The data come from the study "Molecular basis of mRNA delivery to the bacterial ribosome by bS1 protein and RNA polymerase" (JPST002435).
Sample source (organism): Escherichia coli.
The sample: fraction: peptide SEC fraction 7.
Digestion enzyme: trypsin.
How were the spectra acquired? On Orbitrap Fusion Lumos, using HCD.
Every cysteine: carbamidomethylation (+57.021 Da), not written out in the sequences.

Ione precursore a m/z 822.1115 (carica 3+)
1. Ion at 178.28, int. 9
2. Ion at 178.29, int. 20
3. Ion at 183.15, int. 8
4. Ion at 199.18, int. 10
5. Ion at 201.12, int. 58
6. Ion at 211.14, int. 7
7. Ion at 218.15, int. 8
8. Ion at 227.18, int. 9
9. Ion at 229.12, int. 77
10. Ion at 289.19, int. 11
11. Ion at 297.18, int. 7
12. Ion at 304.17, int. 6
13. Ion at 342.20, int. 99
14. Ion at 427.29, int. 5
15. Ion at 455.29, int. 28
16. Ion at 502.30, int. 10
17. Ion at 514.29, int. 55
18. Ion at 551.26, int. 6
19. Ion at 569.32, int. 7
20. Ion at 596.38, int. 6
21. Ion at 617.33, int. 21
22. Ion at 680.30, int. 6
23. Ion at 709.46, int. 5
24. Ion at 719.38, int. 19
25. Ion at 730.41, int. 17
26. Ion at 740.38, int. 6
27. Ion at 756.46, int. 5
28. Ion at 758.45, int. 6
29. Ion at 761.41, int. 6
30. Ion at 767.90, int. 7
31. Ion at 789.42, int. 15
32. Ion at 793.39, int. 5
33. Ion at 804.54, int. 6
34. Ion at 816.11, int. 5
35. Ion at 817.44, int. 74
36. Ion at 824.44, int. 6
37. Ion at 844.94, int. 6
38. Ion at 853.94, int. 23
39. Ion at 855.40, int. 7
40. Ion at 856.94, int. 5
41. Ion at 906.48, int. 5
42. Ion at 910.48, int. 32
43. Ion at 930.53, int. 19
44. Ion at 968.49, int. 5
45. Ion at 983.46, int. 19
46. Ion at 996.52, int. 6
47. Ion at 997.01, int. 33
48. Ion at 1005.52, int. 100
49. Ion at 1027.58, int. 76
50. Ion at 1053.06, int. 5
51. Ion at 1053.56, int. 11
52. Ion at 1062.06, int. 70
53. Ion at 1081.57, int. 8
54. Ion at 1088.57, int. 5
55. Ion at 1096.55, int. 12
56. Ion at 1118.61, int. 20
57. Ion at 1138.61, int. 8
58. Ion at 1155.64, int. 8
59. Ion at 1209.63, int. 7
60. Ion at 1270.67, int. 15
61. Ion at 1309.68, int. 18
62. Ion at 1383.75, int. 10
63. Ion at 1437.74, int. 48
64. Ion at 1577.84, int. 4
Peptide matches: {"DLLIW[+3.9949]LEGHLDQPLSLDNVAAK": "90%"}
Calculated mass: 2463.3009 Da | Error: +4.8 ppm | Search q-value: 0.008 | Source protein: Right origin-binding protein (rob, P0ACI1) | Species: Escherichia coli | Neutral mass: 2463.313 Da
Ions assigned: [(183.15, "internal PL-CO"), (199.18, "internal LL-CO"), (201.12, "a2"), (211.14, "internal PL"), (218.15, "y2"), (227.18, "internal LL"), (229.12, "b2"), (289.19, "y3"), (304.17, "internal IW[+3.9949]"), (342.20, "b3"), (427.29, "a4"), (455.29, "b4"), (502.30, "y5"), (514.29, "y10++"), (569.32, "y11-H2O++"), (617.33, "y6"), (719.38, "b12++"), (730.41, "y7"), (758.45, "b6"), (767.90, "b13++"), (789.42, "y15++"), (816.11, "parent-H2O+++"), (817.44, "y8"), (824.44, "b14++"), (844.94, "y16-H2O++"), (853.94, "y16++"), (910.48, "y17++"), (930.53, "y9"), (996.52, "y18-H2O++"), (997.01, "y18-NH3++"), (1005.52, "y18++"), (1027.58, "y10"), (1053.06, "y19-H2O++"), (1053.56, "y19-NH3++"), (1062.06, "y19++"), (1081.57, "b9"), (1088.57, "b19++"), (1118.61, "y20++"), (1138.61, "y11-NH3"), (1155.64, "y11"), (1270.67, "y12"), (1309.68, "b11"), (1383.75, "y13"), (1437.74, "b12"), (1577.84, "y15")]